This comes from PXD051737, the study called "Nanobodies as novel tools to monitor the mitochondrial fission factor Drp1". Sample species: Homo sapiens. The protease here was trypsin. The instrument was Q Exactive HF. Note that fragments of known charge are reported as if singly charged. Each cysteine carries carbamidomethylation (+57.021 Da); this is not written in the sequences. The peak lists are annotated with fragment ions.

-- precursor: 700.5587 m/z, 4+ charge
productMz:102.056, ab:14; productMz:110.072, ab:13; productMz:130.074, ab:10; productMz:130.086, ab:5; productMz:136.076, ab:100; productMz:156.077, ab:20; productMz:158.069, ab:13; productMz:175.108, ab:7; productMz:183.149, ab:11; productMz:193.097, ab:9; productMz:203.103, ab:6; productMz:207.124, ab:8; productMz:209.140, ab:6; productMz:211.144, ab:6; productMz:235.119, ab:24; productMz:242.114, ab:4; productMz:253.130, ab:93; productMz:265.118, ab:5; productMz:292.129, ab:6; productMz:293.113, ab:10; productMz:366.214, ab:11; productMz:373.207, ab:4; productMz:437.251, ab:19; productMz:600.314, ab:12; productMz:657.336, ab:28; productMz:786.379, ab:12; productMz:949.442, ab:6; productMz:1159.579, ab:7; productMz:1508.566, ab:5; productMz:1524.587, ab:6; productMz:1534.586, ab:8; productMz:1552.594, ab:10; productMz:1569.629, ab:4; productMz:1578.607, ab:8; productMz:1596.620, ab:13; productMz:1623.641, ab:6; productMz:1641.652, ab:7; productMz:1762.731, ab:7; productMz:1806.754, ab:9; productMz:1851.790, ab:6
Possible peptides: no confident match
Measured neutral mass: 2798.206 Da